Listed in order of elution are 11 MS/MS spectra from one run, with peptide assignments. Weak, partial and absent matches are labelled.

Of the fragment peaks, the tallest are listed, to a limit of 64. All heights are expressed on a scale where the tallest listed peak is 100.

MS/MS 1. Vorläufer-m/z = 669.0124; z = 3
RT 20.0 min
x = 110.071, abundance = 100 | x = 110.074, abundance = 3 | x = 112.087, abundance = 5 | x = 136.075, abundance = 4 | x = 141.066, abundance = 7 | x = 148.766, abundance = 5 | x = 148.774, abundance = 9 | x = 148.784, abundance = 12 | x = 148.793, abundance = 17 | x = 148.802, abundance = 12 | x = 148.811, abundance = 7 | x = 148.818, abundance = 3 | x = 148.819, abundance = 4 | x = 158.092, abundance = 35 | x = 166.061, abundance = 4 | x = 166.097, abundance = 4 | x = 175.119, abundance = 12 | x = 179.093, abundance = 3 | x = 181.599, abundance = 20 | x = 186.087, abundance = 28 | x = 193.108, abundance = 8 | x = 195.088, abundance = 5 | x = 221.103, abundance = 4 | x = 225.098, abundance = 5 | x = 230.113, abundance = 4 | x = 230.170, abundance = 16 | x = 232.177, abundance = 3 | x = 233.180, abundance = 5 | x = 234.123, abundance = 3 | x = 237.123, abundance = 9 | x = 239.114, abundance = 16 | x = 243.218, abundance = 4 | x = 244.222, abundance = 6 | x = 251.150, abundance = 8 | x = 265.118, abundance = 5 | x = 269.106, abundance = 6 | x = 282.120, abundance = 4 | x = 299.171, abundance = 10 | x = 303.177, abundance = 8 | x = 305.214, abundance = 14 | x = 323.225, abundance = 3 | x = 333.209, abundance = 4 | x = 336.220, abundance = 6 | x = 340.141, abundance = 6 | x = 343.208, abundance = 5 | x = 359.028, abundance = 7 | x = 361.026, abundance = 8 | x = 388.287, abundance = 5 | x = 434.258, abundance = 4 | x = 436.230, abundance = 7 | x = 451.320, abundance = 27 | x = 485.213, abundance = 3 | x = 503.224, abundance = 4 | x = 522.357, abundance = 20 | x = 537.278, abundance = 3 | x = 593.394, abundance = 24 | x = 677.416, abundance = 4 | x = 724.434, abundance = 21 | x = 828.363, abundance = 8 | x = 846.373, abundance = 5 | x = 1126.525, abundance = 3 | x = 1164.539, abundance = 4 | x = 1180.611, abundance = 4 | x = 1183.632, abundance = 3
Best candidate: NAIHTYTQAGSHMAAK(tmtpro) (prob. 0.99)
Mods: a TMTpro tag on K16; Mass error: -0.9 ppm; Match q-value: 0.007
Peak identities:
451.320,y1+
522.357,y2+
593.394,y3+
724.434,y4+
186.087,b2+
299.171,b3+
436.230,b4+
537.278,b5+
1126.525,b11-H2O+
158.092,a2+
221.103,int. HT-H2O
225.098,int. SH
230.113,int. TQ
237.123,int. TY-CO
239.114,int. HT
251.150,int. IH
265.118,int. TY
269.106,int. HM
282.120,int. GSH
340.141,int. HMA
503.224,int. HTYT
110.071,immonium H
136.075,immonium Y
305.214,whole tag

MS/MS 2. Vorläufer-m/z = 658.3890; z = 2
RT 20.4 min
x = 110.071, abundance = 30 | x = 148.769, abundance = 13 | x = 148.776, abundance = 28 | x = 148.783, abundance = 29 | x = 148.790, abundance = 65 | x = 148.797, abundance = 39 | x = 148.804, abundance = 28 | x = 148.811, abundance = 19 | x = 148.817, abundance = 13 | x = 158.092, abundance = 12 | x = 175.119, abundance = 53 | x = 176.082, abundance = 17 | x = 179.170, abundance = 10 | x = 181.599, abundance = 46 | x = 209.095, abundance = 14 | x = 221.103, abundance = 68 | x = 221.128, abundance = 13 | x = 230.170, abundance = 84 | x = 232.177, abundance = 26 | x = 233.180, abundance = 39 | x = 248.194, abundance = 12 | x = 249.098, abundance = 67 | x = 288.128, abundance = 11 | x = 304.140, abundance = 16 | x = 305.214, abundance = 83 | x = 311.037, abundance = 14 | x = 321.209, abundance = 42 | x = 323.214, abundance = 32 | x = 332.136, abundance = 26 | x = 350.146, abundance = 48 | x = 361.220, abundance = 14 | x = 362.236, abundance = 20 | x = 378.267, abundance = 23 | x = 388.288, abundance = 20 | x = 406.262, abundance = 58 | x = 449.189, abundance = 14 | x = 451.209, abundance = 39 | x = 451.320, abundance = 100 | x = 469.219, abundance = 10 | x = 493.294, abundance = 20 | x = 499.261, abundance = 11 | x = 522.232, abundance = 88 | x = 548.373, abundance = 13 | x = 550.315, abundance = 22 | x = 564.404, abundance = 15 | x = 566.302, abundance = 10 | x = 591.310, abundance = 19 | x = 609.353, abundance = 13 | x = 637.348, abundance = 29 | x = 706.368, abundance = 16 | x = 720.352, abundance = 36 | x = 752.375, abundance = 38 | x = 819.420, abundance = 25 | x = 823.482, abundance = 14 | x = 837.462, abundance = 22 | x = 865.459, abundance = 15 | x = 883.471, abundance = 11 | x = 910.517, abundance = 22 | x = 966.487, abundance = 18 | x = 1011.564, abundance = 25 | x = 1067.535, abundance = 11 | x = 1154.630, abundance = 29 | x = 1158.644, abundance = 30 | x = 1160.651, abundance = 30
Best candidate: (tmtpro)-TSGSS(fo)IK(tmtpro) (prob. 0.85) or (tmtpro)-TSGS(fo)SIK(tmtpro) (prob. 0.05)
The fragments leave the site open.
Mods: a TMTpro tag on the N-terminus, formylation on S5 and a TMTpro tag on K7; Mass error: -0.4 ppm; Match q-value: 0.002
Peak identities (best match):
451.320,y1+
564.404,y2+
823.482,y5+
910.517,y6+
406.262,b1+
493.294,b2+
550.315,b3+
637.348,b4+
752.375,b5+
865.459,b6+
378.267,a1+
609.353,a4+
837.462,a6+
305.214,whole tag

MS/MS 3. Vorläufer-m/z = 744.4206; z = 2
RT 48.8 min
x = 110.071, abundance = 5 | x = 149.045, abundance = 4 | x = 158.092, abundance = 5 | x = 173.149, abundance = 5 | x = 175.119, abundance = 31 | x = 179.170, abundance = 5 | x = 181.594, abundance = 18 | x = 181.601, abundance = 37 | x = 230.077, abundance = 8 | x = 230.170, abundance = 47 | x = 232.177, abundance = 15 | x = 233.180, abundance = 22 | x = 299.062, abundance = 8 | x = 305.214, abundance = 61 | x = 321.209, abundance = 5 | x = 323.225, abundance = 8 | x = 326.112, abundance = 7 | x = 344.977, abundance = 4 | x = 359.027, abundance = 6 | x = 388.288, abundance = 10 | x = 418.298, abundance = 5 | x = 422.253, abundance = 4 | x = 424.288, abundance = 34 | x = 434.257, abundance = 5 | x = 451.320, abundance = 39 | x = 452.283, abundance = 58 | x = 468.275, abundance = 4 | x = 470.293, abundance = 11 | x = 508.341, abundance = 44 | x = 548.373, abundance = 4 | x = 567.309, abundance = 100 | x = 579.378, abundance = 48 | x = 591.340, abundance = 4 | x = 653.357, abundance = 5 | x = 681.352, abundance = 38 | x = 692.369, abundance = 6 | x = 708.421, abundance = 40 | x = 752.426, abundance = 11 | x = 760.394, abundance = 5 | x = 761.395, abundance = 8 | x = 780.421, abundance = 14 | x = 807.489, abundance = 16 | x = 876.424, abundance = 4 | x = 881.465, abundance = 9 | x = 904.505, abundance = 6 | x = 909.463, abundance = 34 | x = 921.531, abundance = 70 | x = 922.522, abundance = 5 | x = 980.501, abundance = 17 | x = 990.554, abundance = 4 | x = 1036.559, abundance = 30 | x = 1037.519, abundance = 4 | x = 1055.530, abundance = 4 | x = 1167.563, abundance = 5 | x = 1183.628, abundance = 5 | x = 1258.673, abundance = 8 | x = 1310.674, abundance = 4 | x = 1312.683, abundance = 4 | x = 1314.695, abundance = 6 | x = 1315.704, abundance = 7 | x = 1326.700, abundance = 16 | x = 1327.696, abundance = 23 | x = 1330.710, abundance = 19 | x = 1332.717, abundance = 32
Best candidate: (tmtpro)-FN(deam)NVEAGK(tmtpro) (prob. 0.99)
Mods: a TMTpro tag on the N-terminus, deamidation on N2 and a TMTpro tag on K8; Mass error: -0.7 ppm; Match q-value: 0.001
Peak identities:
451.320,y1+
508.341,y2+
579.378,y3+
708.421,y4+
807.489,y5+
921.531,y6+
1036.559,y7+
452.283,b1+
567.309,b2+
681.352,b3+
780.421,b4+
909.463,b5+
980.501,b6+
1037.519,b7+
904.505,y6-NH3+
424.288,a1+
653.357,a3+
752.426,a4+
881.465,a5+
230.077,int. N(deam)N
305.214,whole tag

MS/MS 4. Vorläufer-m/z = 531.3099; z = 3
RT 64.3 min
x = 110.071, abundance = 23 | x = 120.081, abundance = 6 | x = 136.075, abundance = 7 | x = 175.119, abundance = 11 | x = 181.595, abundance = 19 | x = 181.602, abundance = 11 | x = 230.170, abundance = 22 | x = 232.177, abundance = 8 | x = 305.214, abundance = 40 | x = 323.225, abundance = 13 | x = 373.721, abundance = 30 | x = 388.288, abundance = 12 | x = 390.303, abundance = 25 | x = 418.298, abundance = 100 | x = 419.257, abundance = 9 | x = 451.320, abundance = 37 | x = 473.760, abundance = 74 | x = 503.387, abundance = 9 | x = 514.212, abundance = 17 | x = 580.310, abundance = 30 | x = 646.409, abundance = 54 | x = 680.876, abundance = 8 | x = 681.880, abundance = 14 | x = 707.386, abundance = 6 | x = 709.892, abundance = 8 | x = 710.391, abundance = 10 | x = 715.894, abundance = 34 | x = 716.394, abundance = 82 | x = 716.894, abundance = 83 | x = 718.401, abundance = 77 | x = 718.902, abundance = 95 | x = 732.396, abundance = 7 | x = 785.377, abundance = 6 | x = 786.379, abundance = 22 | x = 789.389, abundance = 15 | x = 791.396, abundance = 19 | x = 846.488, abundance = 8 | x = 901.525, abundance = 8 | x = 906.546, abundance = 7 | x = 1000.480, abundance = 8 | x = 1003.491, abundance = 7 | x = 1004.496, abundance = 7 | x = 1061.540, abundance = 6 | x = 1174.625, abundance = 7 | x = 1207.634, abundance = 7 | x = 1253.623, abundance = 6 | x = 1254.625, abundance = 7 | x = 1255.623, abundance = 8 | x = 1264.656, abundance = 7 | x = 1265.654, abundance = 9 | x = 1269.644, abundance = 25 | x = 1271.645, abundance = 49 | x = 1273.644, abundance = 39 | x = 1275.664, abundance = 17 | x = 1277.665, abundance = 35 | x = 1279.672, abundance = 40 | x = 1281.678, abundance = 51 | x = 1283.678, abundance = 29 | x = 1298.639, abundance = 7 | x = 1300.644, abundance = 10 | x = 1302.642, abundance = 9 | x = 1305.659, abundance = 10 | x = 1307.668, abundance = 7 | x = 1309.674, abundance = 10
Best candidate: unidentified

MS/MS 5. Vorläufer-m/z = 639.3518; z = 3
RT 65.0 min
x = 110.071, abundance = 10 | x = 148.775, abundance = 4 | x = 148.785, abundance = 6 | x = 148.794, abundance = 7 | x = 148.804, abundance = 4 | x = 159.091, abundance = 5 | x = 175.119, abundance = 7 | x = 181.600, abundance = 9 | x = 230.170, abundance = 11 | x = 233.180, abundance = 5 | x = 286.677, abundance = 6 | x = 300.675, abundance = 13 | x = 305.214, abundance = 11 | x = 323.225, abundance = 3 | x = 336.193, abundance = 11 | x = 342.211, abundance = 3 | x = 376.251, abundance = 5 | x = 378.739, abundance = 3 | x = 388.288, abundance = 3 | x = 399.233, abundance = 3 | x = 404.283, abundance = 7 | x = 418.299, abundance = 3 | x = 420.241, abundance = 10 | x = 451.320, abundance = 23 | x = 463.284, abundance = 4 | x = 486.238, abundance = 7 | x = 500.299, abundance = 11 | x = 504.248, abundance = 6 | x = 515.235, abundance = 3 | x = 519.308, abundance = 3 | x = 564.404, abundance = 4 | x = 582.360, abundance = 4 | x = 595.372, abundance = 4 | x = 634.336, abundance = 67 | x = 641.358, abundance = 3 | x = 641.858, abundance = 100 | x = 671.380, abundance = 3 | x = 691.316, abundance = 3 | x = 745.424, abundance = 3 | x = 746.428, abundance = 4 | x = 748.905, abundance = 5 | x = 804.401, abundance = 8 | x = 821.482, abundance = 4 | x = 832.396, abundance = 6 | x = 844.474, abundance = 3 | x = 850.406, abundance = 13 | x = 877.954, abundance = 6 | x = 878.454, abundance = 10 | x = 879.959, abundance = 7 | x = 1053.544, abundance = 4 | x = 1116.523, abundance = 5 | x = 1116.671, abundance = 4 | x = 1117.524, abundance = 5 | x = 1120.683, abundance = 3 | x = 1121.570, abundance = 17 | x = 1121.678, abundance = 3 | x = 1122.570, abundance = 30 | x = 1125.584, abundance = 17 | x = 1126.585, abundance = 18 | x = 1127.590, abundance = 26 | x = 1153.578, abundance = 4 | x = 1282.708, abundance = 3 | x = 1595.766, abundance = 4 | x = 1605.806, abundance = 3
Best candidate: (tmtpro)-DVDPGEHYIIK(tmtpro) and a sodium ion in place of a proton (+21.982 Da), position not fixed by the fragments (prob. 0.90)
Peak identities:
451.320,y1+
564.404,y2+
1282.708,y8+
641.858,y8++
748.905,y10++
420.241,b1+
519.308,b2+
634.336,b3+
110.071,immonium H
305.214,whole tag

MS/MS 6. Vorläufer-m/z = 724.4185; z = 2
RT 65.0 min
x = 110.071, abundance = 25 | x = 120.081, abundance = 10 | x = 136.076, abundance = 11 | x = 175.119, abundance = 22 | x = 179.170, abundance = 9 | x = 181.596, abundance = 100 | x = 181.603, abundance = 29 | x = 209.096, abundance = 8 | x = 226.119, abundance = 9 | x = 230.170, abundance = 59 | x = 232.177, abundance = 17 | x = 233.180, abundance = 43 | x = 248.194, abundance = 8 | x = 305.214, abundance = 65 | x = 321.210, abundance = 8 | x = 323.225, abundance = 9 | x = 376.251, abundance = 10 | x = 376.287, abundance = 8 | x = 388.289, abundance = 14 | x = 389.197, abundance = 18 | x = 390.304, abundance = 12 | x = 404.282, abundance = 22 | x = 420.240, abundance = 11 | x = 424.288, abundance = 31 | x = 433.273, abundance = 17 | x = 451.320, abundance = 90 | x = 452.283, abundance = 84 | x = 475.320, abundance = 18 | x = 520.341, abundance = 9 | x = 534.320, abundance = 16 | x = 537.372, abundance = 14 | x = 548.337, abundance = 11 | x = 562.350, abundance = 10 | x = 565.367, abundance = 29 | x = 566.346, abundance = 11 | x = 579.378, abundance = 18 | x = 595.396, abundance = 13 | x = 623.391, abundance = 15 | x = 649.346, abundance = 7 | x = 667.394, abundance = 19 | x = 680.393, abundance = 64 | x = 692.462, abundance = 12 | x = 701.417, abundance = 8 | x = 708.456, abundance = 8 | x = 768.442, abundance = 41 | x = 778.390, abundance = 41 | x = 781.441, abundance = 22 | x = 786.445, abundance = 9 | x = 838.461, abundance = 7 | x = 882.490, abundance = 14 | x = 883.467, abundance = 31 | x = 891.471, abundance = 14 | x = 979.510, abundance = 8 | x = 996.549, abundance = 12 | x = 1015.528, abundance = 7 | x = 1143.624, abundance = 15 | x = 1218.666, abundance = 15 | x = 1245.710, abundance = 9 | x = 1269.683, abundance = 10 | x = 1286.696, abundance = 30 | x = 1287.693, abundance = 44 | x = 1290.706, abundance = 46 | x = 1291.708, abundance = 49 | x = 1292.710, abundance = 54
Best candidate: (tmtpro)-FIDTTS(fo)K(tmtpro) (prob. 0.90)
Mods: a TMTpro tag on the N-terminus, formylation on S6 and a TMTpro tag on K7; Mass error: +0.6 ppm; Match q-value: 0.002
Peak identities:
451.320,y1+
566.346,y2+
667.394,y3+
768.442,y4+
883.467,y5+
996.549,y6+
452.283,b1+
565.367,b2+
680.393,b3+
781.441,b4+
882.490,b5+
548.337,y2-H2O+
979.510,b6-H2O+
424.288,a1+
537.372,a2+
120.081,immonium F
305.214,whole tag

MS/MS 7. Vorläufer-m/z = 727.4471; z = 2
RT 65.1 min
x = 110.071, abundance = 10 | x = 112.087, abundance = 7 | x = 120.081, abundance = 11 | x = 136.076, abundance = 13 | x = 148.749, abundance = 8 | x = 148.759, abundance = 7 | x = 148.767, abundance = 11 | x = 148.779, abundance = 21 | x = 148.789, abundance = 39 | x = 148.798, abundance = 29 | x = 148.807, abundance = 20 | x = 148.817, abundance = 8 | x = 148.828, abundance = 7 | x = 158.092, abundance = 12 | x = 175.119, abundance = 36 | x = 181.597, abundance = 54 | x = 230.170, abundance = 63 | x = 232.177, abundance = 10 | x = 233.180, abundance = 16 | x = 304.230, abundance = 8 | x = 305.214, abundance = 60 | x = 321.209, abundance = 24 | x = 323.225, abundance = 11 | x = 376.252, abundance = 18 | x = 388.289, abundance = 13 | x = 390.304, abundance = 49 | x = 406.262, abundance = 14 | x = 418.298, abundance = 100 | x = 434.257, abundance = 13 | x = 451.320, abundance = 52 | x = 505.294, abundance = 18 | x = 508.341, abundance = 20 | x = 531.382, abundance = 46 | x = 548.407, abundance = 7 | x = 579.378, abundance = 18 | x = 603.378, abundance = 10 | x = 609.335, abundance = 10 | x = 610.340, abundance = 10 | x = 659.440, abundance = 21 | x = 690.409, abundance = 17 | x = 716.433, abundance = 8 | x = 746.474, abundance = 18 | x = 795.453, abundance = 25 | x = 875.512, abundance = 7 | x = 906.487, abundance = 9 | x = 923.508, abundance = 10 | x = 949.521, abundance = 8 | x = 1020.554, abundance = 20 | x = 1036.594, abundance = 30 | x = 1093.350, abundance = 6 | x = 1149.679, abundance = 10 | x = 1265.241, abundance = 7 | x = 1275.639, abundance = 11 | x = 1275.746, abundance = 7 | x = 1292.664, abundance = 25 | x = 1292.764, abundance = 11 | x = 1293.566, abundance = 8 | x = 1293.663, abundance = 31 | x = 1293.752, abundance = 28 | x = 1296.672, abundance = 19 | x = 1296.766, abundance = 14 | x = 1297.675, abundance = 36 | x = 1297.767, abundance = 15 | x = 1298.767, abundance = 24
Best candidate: (tmtpro)-ILQST(fo)AGK(tmtpro) (prob. 0.85)
Mods: a TMTpro tag on the N-terminus, formylation on T5 and a TMTpro tag on K8; Mass error: -0.1 ppm; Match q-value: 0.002
Peak identities:
451.320,y1+
508.341,y2+
579.378,y3+
795.453,y5+
923.508,y6+
1036.594,y7+
418.298,b1+
531.382,b2+
659.440,b3+
746.474,b4+
875.512,b5+
690.409,y4-H2O+
906.487,y6-NH3+
390.304,a1+
305.214,whole tag

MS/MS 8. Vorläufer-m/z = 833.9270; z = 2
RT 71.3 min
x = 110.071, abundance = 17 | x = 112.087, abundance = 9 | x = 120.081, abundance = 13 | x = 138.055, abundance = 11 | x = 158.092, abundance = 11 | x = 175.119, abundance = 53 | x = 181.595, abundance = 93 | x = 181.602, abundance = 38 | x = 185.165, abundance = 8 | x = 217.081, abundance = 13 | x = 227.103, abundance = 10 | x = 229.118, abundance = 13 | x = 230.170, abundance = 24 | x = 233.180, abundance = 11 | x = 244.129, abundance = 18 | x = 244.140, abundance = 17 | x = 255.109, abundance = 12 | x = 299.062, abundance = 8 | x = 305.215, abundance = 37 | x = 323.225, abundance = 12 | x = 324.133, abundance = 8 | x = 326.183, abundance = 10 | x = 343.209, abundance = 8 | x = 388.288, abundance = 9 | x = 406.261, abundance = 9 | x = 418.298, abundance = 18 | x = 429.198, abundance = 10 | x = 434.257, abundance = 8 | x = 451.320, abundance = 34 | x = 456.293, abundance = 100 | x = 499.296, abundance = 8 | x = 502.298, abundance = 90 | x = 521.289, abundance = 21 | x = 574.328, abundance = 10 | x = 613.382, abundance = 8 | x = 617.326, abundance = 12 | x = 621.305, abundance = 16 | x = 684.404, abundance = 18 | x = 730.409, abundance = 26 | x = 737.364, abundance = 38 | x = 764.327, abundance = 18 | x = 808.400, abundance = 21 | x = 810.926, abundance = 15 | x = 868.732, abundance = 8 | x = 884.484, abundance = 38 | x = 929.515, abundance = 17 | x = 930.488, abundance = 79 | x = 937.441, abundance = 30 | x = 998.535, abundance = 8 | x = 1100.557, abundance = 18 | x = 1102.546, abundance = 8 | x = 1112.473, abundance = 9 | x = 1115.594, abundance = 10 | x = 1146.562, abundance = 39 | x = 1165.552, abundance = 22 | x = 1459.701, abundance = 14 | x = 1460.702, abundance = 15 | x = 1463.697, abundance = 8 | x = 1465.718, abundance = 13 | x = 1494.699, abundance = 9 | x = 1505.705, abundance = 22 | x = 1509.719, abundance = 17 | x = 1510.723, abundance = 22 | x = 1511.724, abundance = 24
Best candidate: (tmtpro)-TDTDAELDLVS(fo)R (prob. 0.85)
Mods: a TMTpro tag on the N-terminus and formylation on S11; Mass error: +0.7 ppm; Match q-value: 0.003
Peak identities:
175.119,y1+
502.298,y4+
617.326,y5+
730.409,y6+
930.488,y8+
1146.562,y10+
406.261,b1+
521.289,b2+
737.364,b4+
808.400,b5+
937.441,b6+
1165.552,b8+
158.092,y1-NH3+
429.198,int. DAEL
112.087,immonium R-NH3
305.215,whole tag

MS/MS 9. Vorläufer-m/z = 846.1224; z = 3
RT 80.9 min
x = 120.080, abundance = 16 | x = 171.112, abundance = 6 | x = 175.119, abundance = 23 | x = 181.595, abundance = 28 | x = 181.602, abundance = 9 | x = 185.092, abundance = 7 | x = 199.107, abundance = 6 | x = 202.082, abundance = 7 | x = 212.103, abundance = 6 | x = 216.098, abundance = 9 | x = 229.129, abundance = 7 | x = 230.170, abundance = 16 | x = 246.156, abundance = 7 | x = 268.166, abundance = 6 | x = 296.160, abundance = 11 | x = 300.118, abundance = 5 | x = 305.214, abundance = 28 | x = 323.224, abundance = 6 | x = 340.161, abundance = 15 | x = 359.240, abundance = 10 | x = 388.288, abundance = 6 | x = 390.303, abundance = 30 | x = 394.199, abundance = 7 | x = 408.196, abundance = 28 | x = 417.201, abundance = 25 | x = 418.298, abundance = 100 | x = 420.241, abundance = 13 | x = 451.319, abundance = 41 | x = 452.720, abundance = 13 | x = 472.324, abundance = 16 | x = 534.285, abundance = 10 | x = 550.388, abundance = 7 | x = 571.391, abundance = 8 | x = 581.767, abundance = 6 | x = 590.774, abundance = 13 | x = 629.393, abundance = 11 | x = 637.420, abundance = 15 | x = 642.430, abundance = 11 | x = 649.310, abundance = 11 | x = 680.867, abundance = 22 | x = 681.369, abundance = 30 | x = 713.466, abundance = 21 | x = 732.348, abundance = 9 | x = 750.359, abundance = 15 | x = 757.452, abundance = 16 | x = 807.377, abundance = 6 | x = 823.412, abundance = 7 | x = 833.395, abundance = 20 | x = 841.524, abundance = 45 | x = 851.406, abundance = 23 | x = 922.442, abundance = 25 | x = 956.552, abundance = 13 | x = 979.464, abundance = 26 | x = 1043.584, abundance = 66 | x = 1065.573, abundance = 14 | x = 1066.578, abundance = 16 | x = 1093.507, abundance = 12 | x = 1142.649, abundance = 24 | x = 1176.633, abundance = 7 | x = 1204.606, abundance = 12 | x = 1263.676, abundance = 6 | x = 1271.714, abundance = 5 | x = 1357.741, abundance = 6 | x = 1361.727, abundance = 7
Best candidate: (tmtpro)-IPNQFQGSPPTPSDESVK(tmtpro) (prob. 0.75)
Peak identities:
451.319,y1+
550.388,y2+
637.420,y3+
1065.573,y7+
1263.676,y9+
680.867,y10++
418.298,b1+
629.393,b3+
757.452,b4+
1176.633,b8+
390.303,a1+
296.160,int. PPT
300.118,int. PSD
340.161,int. PNQ
120.080,immonium F
305.214,whole tag
681.369,y10++ isotope
1066.578,y7+ isotope

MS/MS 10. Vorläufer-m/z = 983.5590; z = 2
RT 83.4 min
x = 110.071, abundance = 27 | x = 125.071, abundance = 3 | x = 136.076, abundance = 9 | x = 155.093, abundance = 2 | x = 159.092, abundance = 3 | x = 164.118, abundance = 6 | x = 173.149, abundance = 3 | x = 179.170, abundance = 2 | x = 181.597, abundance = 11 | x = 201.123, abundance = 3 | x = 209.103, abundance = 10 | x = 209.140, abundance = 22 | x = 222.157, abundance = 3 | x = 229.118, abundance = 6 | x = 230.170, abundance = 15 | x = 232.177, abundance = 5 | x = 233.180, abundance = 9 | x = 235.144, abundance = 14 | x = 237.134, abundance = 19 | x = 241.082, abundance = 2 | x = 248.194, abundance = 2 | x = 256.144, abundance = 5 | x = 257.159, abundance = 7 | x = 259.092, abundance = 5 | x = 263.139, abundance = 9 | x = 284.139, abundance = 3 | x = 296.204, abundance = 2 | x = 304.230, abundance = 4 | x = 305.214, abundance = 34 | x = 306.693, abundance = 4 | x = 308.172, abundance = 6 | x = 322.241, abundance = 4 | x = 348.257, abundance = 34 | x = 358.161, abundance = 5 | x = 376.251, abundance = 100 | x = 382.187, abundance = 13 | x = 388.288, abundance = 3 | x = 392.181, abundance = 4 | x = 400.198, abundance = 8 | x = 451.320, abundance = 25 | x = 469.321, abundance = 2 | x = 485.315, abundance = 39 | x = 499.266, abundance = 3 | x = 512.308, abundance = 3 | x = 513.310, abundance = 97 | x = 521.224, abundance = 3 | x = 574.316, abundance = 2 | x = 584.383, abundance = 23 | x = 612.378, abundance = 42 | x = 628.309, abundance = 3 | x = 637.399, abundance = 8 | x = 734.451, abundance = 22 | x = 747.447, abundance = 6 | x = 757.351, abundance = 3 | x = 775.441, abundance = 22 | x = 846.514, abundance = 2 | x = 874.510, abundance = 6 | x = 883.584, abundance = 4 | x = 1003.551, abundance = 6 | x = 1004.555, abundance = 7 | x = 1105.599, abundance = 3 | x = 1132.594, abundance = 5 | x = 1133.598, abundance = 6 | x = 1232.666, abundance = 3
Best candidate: (tmtpro)-AHVYVEEVPWK(tmtpro) as its M+1 isotope (prob. 0.99)
Mods: a TMTpro tag on the N-terminus and a TMTpro tag on K11; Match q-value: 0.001
Peak identities:
451.320,y1+
637.399,y2+
734.451,y3+
376.251,b1+
513.310,b2+
612.378,b3+
775.441,b4+
874.510,b5+
1003.551,b6+
1132.594,b7+
348.257,a1+
485.315,a2+
584.383,a3+
747.447,a4+
846.514,a5+
201.123,int. VE-CO
209.140,int. HV-CO
229.118,int. VE
235.144,int. VY-CO
237.134,int. HV
241.082,int. EE-H2O
256.144,int. PW-CO
259.092,int. EE
263.139,int. VY
284.139,int. PW
358.161,int. VEE
392.181,int. YVE
400.198,int. HVY
499.266,int. HVYV
521.224,int. YVEE
110.071,immonium H
136.076,immonium Y
159.092,immonium W
305.214,whole tag
1004.555,b6+ isotope
1133.598,b7+ isotope

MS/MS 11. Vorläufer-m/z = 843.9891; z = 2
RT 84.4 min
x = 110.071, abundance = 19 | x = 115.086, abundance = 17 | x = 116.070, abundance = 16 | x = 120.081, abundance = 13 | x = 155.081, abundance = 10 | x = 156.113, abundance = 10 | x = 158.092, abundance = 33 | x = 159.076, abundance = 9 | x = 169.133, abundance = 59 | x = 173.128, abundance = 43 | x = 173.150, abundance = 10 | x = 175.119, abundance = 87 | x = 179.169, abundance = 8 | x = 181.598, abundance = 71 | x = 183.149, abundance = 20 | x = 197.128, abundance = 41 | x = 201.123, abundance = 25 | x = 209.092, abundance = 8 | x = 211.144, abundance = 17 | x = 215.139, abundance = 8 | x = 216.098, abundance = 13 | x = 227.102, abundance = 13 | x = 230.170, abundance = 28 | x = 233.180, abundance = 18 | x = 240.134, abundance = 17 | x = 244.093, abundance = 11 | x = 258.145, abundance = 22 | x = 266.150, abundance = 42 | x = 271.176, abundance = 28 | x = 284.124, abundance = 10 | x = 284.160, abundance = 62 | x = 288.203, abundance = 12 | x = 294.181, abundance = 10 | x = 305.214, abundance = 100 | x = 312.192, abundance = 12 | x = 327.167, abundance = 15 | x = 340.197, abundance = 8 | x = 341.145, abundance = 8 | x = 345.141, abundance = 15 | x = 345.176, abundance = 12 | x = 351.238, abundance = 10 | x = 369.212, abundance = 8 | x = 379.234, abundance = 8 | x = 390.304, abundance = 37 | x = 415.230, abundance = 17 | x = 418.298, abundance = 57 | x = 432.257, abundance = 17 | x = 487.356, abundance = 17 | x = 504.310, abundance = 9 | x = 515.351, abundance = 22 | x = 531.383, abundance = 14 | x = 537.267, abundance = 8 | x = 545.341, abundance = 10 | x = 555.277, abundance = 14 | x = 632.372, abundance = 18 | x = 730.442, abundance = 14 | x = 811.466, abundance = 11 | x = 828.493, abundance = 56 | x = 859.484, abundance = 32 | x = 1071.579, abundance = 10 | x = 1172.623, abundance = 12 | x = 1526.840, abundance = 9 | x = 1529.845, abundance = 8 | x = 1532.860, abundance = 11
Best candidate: (tmtpro)-PLTGGEPVSLGSLR (prob. 0.99)
Mods: a TMTpro tag on the N-terminus; Mass error: -0.0 ppm; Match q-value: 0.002
Peak identities:
175.119,y1+
288.203,y2+
432.257,y4+
545.341,y5+
632.372,y6+
828.493,y8+
1071.579,y11+
1172.623,y12+
515.351,b2+
730.442,b5+
859.484,b6+
158.092,y1-NH3+
271.176,y2-NH3+
415.230,y4-NH3+
811.466,y8-NH3+
487.356,a2+
216.098,int. TGG
240.134,int. SLG-H2O
244.093,int. GGE
258.145,int. SLG
266.150,int. PVS-H2O
284.124,int. GEP
284.160,int. PVS
341.145,int. GGEP
345.141,int. TGGE
345.176,int. SLGS
305.214,whole tag

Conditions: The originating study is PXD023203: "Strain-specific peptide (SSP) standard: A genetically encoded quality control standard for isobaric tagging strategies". Taxon: Mus musculus. A TMTpro 16-plex reference sample built from liver proteomes of eight genetically divergent mouse strains serves as a standard to measure reporter-ion interference, using peptides carrying strain-specific missense variants. The same mixed standard was injected in triplicate with three acquisition methods (high-resolution MS2, SPS-MS3, real-time-search MS3), each with and without FAIMS ion mobility. The sample: material: liver; mixed channels: liver from 8 mouse strains (129S1/SvImJ, A/J, C57BL/6J, CAST/EiJ, NOD/ShiLtJ, NZO/HlLtJ, PWK/PhJ, WSB/EiJ). The protein sample was treated with trypsin for digestion. The fragmentation method was HCD, and the measurements were made on Orbitrap Eclipse.